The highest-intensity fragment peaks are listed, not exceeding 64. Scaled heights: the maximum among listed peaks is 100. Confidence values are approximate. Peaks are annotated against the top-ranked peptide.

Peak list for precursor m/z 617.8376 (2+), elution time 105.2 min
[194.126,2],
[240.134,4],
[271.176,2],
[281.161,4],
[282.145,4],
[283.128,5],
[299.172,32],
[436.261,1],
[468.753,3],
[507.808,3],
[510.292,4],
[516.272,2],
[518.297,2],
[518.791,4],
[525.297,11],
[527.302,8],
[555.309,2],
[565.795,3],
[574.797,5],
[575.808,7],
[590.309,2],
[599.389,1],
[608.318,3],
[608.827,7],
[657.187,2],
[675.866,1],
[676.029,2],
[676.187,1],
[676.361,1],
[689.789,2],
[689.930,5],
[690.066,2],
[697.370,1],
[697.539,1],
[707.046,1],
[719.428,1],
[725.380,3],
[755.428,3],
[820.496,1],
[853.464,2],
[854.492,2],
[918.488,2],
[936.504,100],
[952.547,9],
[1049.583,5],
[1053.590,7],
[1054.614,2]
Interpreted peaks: 283.128 y2 | 510.292 y4 | 936.504 y8 | 468.753 y8 2+ | 1049.583 y9 | 525.297 y9 2+ | 299.172 b3 | 725.380 b7 | 853.464 b8 | 952.547 b9 | 1053.590 b10 | 527.302 b10 2+ | 918.488 y8-H2O | 281.161 b3-H2O | 282.145 b3-NH3 | 518.297 b10-H2O 2+ | 518.791 b10-NH3 2+ | 271.176 a3 | 608.827 parent-H2O 2+ | 555.309 int. PDTLK
Hits:
1. NALPDTLKVTY - confident
Mods: none | Calculated mass: 1233.6605 Da | Precursor error: +0.1 ppm | Share of listed intensity explained: 78% | Bonds covered: 6 of 10 | From protein: Integrin beta-2 (ITGB2, P05107) | Residues: 372-382 | Species: Homo sapiens | Measured neutral mass: 1233.661 Da | Stretches of unproven order: N1-A2, P4-L7

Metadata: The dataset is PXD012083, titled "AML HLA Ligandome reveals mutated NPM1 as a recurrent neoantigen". The sample under study is from Homo sapiens. The sample: material: peripheral blood mononuclear cells; clinical group: acute myeloid leukemia; extract: HLA-bound peptides (immunoprecipitation). The samples were not digested with a protease. The fragments were produced by CID.